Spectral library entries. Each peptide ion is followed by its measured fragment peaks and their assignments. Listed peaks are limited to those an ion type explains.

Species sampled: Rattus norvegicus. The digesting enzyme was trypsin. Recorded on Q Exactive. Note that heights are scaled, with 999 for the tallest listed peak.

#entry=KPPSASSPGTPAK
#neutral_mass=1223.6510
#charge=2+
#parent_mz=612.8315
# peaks
[129.1025,999] "y1-H2O"
[130.0865,247] "y1-NH3"
[147.1130,388] "y1"
[169.0957,89] "internal-PA"
[208.1444,203] "b2-H2O"
[209.1276,126] "b2-NH3"
[218.1487,119] "y2"
[226.1545,315] "b2"
[297.1901,85] "y3-H2O"
[315.2007,836] "y3"
[500.2585,97] "y11++"
[539.7785,116] "b12++"
[548.7887,802] "y12++"
[570.3213,360] "y6"
[655.3391,74] "b7"
[744.3781,88] "y8"
[902.4565,190] "y10"
[910.4613,192] "b10"
[999.5110,922] "y11"
[1096.5563,201] "y12"
Confidence in the match: 0.99

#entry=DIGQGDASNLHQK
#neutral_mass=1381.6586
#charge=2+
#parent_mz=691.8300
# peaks
[129.1025,145] "y1-H2O"
[130.0863,39] "y1-NH3"
[147.1129,71] "y1"
[186.0858,161] "internal-GQ"
[201.1219,999] "a2"
[229.1187,328] "b2"
[257.1619,54] "y2-H2O"
[258.1431,106] "a3"
[266.1227,65] "internal-HQ"
[275.1686,104] "y2"
[286.1376,61] "b3"
[412.2287,237] "y3"
[525.3085,54] "y4"
[540.7617,54] "y10-NH3++"
[577.7778,56] "y11++"
[639.3557,53] "y5"
[726.3856,123] "y6"
[797.4315,176] "y7"
[912.4592,95] "y8"
[952.4567,50] "y9-NH3"
[969.4659,460] "y9"
[1137.5123,49] "y11-NH3"
[1154.5509,195] "y11"
Confidence in the match: 0.90

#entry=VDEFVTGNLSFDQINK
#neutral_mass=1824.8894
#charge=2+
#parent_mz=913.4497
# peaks
[120.0804,378] "F immonium"
[129.1027,292] "y1-H2O"
[147.1131,188] "y1"
[187.1066,184] "a2"
[201.1223,170] "internal-VT"
[215.1031,815] "b2"
[219.1497,161] "internal-FV-CO"
[235.1061,142] "internal-SF"
[245.0754,431] "internal-DE"
[247.1450,116] "internal-FV"
[249.1251,174] "internal-EF-CO"
[261.1569,430] "y2"
[277.1203,274] "internal-EF"
[344.1446,996] "b3"
[374.2400,171] "y3"
[392.1457,600] "internal-DEF"
[463.2188,308] "a4"
[485.2759,168] "y4-NH3"
[491.2131,570] "b4"
[502.3039,275] "y4"
[590.2766,108] "b5"
[617.3242,238] "y5"
[764.3883,246] "y6"
[851.4164,523] "y7"
[964.5092,176] "y8"
[1078.5630,136] "y9"
[1135.5647,539] "y10"
[1219.6117,125] "y11-NH3"
[1236.6359,999] "y11"
[1335.7051,296] "y12"
Confidence in the match: 0.99